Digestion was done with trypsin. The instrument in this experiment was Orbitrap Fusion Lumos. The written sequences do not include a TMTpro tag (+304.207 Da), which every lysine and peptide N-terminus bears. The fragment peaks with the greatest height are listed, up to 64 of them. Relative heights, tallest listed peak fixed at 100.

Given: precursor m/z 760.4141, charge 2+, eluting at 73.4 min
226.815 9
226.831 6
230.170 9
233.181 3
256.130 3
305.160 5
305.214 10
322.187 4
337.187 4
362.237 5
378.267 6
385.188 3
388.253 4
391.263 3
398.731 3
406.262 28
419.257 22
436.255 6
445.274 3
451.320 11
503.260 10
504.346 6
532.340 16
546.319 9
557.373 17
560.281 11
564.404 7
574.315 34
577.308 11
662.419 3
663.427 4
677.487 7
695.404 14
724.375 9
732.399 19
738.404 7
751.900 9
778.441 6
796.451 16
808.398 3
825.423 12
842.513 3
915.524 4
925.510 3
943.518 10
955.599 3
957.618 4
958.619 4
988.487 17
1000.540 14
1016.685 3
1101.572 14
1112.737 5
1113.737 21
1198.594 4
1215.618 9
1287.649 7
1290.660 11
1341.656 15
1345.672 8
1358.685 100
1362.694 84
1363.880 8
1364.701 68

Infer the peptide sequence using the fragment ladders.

For precursor m/z 760.4141 and charge 2+: neutral mass 1518.814 Da.

Starting from water plus a proton (19.018), the y series reads from the C-terminus:
y2 322.187: +303.169 = tentatively F + R, order unknown
y(n) 577.308: +255.121 = an unresolved gap
y(n) 724.375: +147.067 = F
y(n) 825.423: +101.048 = T
y(n) 988.487: +163.064 = Y
y(n) 1101.572: +113.085 = L/I
The gap from the last y ion to the whole peptide (MH+) is 418.25, which corresponds to N with the terminal +304.21

b-ion ladder, read starting at the N-terminus, from a single proton (1.007):
b1 419.257: +418.250 = N with the terminal +304.21
b2 532.340: +113.083 = L/I
b3 695.404: +163.064 = Y
b4 796.451: +101.047 = T
b5 943.518: +147.067 = F
b6 1000.540: +57.022 = G

Joining the ladders at b 1000.540 and y 322.187: 198.10 = tentatively P + T, order unknown

The steps fix NLYTFG{198.10}{303.169}, where a mass stands for residues that they leave open. L is written for L/I.

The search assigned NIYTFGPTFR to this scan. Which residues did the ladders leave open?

PT accounts for the 198.10 gap (calc. 198.100).
FR accounts for the 303.169 gap (calc. 303.170).
The peptide's calculated mass is 1518.816 Da.

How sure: 99%
Fragment ions:
m/z 322.187: y2
m/z 577.308: y5
m/z 724.375: y6
m/z 825.423: y7
m/z 988.487: y8
m/z 1101.572: y9
m/z 419.257: b1
m/z 532.340: b2
m/z 695.404: b3
m/z 796.451: b4
m/z 943.518: b5
m/z 1000.540: b6
m/z 305.160: y2-NH3
m/z 503.260: y4-NH3
m/z 560.281: y5-NH3
m/z 808.398: y7-NH3
m/z 778.441: b4-H2O
m/z 925.510: b5-H2O
m/z 391.263: a1
m/z 504.346: a2
m/z 915.524: a5
m/z 751.900: p-NH3++
m/z 256.130: internal GPT
m/z 305.214: tag ion